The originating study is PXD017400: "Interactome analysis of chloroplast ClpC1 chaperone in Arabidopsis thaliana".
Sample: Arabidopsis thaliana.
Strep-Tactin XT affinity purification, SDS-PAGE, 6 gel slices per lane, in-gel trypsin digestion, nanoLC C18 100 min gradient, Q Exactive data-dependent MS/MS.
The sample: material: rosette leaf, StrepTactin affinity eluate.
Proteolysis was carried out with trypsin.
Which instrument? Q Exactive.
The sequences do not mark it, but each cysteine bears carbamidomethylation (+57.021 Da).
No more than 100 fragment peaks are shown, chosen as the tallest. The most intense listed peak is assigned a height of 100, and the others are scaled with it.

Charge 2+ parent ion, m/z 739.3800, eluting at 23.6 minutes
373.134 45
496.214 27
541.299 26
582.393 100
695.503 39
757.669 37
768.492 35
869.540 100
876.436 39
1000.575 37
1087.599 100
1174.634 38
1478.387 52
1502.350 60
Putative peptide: DSTSSMTSVPKPLK
Confidence in the match: 90%
Modified residues: none; Molecular formula: C62H108N16O23S; Theoretical neutral mass: 1476.7494 Da; Precursor error: -2.7 ppm; Intensity explained: 62%; Bond coverage: 6 of 13; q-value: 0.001; Precursor neutral mass: 1476.745 Da; Residues the ladder does not order: D1-T3, S8-V9, P10-K14
Peaks accounted for: 1087.60 y10; 869.54 y8; 582.39 y5; 373.13 b4-H2O; 1174.63 y11; 1000.58 y9; 768.49 y7